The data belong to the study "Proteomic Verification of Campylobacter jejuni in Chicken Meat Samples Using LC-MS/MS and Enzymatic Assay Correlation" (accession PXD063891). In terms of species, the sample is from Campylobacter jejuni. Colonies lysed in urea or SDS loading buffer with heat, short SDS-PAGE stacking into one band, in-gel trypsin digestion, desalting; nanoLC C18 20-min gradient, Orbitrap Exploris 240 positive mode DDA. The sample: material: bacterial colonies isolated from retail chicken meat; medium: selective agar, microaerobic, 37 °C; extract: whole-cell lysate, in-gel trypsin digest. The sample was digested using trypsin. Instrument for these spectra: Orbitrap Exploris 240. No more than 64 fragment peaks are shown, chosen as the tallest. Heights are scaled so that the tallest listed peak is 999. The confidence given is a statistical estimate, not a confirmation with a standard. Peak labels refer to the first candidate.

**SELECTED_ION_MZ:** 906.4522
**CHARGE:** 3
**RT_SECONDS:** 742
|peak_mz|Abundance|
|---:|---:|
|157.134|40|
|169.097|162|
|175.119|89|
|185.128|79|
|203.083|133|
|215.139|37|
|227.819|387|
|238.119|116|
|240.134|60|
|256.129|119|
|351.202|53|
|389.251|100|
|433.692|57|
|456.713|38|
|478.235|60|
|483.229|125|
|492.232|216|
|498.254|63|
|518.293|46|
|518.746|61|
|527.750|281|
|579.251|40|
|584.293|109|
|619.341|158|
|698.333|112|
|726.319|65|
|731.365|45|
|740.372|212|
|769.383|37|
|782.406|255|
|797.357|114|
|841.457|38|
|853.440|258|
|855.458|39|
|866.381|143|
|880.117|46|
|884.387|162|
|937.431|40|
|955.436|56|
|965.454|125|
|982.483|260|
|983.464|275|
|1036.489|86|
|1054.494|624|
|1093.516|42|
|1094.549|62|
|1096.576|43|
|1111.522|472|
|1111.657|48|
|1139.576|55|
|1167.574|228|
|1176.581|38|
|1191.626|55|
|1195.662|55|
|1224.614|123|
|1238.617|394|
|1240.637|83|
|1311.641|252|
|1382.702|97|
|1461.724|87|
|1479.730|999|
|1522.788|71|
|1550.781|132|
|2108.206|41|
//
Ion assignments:
ion	m/z
internal AI-CO	157.134
b2	169.097
y1	175.119
internal AI	185.128
internal TI	215.139
internal PAS-H2O	238.119
internal APA	240.134
internal PAS	256.129
y3	389.251
b9-H2O++	433.692
b10-H2O++	483.229
b10++	492.232
internal PASLE	498.254
y4	518.293
b11-H2O++	518.746
b11++	527.750
b6	579.251
b12++	584.293
y5	619.341
b7	726.319
y13-H2O++	731.365
y13++	740.372
y6	782.406
b8	797.357
y7	853.440
b9-H2O	866.381
b9	884.387
b10-H2O	965.454
y8	982.483
b10	983.464
b11-H2O	1036.489
b11	1054.494
y9-H2O	1093.516
y9	1111.522
b12	1167.574
y10	1224.614
b13	1238.617
y11	1311.641
y13-H2O	1461.724
y13	1479.730
y14	1550.781
Peptide call: APTHGDFASVAIAPASLEEAYTETIR
Reliability: near certain
Mods: none | Monoisotopic mass: 2716.3344 Da | Precursor mass error: +0.1 ppm | Explained intensity: 81% | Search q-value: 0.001 | Stretches of unproven order: A1-P2, T3-D6, P14-A15, T24-I25